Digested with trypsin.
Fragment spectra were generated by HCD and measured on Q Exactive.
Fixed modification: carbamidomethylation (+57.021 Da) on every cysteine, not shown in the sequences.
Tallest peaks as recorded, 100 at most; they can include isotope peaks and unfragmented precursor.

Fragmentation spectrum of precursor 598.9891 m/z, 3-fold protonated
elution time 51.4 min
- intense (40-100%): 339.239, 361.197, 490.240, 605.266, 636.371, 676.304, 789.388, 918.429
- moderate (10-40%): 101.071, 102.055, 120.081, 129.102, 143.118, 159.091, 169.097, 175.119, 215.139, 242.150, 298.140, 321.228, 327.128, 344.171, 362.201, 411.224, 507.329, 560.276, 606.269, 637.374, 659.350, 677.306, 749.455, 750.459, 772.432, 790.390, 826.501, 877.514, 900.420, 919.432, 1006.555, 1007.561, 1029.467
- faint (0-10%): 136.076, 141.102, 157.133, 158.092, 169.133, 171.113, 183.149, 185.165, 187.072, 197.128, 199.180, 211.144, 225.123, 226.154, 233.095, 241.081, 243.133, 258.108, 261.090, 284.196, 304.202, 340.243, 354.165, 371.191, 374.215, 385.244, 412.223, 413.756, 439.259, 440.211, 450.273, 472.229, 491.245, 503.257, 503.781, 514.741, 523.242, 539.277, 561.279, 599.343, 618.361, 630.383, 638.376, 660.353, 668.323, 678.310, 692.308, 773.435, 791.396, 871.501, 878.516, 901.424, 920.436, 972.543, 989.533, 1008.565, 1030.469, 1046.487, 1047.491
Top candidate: KPIPAELQELADEWR
Probability: 0.90
Calculated monoisotopic mass: 1793.9312 Da
Precursor error: +7.9 ppm
Matched intensity: 76%
Bond coverage: 12 of 14
Precursor neutral mass: 1793.945 Da
Fragment assignments: 101.071 Q immonium, 102.055 E immonium, 141.102 int(PA-CO), 158.092 y1-NH3, 159.091 W immonium, 169.097 int(PA), 175.119 y1, 183.149 int(PI-CO), 187.072 int(AD), 211.144 int(PI), 215.139 int(EL-CO), 225.123 int(EL-H2O), 226.154 b2, 242.150 int(LQ), 243.133 int(EL), 258.108 int(QE), 298.140 int(PAE), 321.228 b3-H2O, 339.239 b3, 340.243 b3 13C, 344.171 y2-NH3, 361.197 y2, 362.201 y2 13C, 371.191 int(ELQ), 411.224 int(IPAE), 439.259 b8++, 472.229 y3-H2O, 490.240 y3, 491.245 y3 13C, 503.781 b9++, 507.329 b5, 514.741 y8-H2O++, 539.277 int(PAELQ), 605.266 y4, 606.269 y4 13C, 618.361 b6-H2O, 636.371 b6, 637.374 b6 13C, 638.376 b6 13C2, 668.323 int(PAELQE), 676.304 y5, 677.306 y5 13C, 678.310 y5 13C2, 749.455 b7, 750.459 b7 13C, 789.388 y6, 790.390 y6 13C, 791.396 y6 13C2, 877.514 b8, 878.516 b8 13C, 900.420 y7-H2O, 901.424 y7-H2O 13C, 918.429 y7, 919.432 y7 13C, 920.436 y7 13C2, 989.533 b9-NH3, 1006.555 b9, 1007.561 b9 13C, 1008.565 b9 13C2, 1029.467 y8-NH3, 1030.469 y8-NH3 13C, 1046.487 y8, 1047.491 y8 13C